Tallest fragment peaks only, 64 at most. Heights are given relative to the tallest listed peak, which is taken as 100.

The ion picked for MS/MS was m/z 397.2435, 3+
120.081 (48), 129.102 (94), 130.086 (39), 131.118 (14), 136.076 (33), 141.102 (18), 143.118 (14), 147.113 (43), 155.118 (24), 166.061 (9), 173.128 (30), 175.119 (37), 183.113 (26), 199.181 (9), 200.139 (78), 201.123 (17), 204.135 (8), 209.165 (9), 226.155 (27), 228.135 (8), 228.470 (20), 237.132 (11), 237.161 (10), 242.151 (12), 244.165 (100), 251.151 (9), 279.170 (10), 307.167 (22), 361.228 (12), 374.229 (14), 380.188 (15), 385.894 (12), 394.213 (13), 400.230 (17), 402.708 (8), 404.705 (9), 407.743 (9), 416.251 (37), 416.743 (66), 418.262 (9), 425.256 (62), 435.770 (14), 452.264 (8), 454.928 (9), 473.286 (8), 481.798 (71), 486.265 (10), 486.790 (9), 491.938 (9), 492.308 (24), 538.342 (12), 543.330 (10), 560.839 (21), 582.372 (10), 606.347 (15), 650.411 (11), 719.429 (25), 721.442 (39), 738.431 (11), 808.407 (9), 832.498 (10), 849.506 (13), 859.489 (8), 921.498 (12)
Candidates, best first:
1. NLLQALRHPK (confidence 99%)
PTMs: none
Elemental formula: C53H92N18O13
Calculated monoisotopic mass: 1188.7091 Da
Bond coverage: 7 of 9
Protein: 3'-5' RNA nuclease TATDN2 (TATDN2, Q93075)
Residues: 578-587
Species: Homo sapiens
Observed mass: 1188.709 Da
Peak identities:
129.102 → y1-18
130.086 → y1-17
147.113 → y1
200.139 → a2
226.155 → y2-18
228.135 → b2
244.165 → y2
361.228 → y6^2
416.743 → y7-17^2
425.256 → y7^2
473.286 → y8-17^2
481.798 → y8^2
538.342 → y9^2
650.411 → y5
721.442 → y6
849.506 → y7

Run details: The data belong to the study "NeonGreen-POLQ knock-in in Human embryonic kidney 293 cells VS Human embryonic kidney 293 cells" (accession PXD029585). The specimen is from Homo sapiens. Pull-down of endogenously NeonGreen-tagged DNA polymerase theta (Polθ) from nuclear extracts of HEK-293T knock-in cells to identify its binding partners, compared with the same beads incubated in extracts of untagged parental HEK cells. The study addresses how Polθ repairs DNA double-strand breaks in mitosis and interacts with homologous recombination proteins; three independent experiments were analysed. Conditions of this sample: strain: HEK-293T; material: nuclear extract; extract: mNeonGreen-Trap immunoprecipitation. Protein cleavage by trypsin. How were the spectra acquired? On Orbitrap Exploris 480, using HCD.